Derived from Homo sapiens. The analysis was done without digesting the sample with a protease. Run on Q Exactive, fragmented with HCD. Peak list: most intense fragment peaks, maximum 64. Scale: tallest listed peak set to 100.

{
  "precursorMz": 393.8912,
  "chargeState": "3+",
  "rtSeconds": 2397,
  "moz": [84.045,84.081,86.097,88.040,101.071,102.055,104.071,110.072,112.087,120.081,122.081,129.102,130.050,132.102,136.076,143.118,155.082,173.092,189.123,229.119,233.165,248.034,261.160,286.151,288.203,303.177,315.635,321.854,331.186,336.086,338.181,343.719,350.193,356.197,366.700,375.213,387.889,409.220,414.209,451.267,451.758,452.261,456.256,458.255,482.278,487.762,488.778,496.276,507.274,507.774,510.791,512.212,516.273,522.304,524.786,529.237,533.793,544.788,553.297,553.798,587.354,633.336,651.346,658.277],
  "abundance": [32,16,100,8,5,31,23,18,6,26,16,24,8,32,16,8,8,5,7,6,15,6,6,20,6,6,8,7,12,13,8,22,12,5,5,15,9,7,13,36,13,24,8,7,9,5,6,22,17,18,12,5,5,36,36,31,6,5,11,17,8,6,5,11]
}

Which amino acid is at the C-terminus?
Leucine or isoleucine, symbol L/I.

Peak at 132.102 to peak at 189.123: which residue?
The gap comes to 57.021. The residue that fits is glycine (G), residue mass 57.021.

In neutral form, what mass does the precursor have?
1178.652 Da, calculated as (m/z − 1.00728) × 3.

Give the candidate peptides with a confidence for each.
RELGHRLEGL
Probability correct: 99%

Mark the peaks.
84.045 -> immonium E-18, 86.097 -> immonium L/I, 102.055 -> immonium E, 110.072 -> immonium H, 112.087 -> immonium R-17, 132.102 -> y1, 189.123 -> y2, 286.151 -> b2, 366.700 -> b6-17^2, 375.213 -> b6^2, 387.889 -> parent-18^3, 456.256 -> b4, 487.762 -> b8-17^2, 496.276 -> b8^2, 516.273 -> b9-17^2, 524.786 -> b9^2, 587.354 -> y5
Probably co-isolated: REQDEAYRL, charge 3, m/z 393.86; its peaks: 288.203 -> y2, 414.209 -> b3, 451.267 -> y3, 522.304 -> y4, 529.237 -> b4, 651.346 -> y5, 658.277 -> b5